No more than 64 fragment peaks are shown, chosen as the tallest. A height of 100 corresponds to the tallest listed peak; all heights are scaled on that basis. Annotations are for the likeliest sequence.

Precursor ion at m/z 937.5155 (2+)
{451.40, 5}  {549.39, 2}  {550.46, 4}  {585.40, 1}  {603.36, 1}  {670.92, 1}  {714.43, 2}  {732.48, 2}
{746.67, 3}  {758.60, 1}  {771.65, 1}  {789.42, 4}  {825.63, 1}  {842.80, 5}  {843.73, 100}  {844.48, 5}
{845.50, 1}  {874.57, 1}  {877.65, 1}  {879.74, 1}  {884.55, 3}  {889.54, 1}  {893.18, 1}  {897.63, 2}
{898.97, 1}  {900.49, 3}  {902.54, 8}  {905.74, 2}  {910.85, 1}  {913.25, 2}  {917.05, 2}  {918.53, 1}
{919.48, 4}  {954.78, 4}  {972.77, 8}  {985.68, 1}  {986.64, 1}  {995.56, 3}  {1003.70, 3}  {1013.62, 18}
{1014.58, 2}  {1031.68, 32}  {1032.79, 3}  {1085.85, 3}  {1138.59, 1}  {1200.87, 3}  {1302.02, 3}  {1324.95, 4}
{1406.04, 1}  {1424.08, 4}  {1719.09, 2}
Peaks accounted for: {"y1 +K(tmtpro)": 451.40, "y2 +V": 550.46, "y4 +PV": 746.67, "y5 +P": 843.73, "y6 +E": 972.77, "y7 +L": 1085.85, "y8 +D": 1200.87, "y9 +T": 1302.02, "y13 2+": 844.48, "b7": 789.42, "b8 +L": 902.54, "b9 +E": 1031.68, "b12 +PPV": 1324.95, "b13 +V": 1424.08, "y6-H2O": 954.78, "b8-H2O": 884.55, "b9-H2O": 1013.62, "a9": 1003.70, "b9-H2O isotope": 1014.58, "b9 isotope": 1032.79}
Candidates, best first:
#1 WIGSETDLEPPVVK(tmtpro) (prob. 99%)
Elemental formula: C80[13C]7H137N17[15N]2O26
Calculated monoisotopic mass: 1873.0158 Da
Mass error: +0.4 ppm
Matched intensity: 81%
Bonds covered: 9 of 13
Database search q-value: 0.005
From protein: Protein phosphatase 1 regulatory subunit 12A (PPP1R12A, O14974)
Protein's organism: Homo sapiens
Observed mass: 1873.016 Da
Stretches of unproven order: I2-E5, P11-V12

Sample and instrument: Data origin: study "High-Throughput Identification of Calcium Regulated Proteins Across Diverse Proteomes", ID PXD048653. Taxonomy: Homo sapiens. Conditions of this sample: strain: HEK293T; material: cell lysate, soluble fraction after heating; treatment: thermal gradient 42-62 °C (PISA). Digestion protease: trypsin. Run on Orbitrap Eclipse, fragmented with CID. Fragment m/z values are accurate only to about 0.5.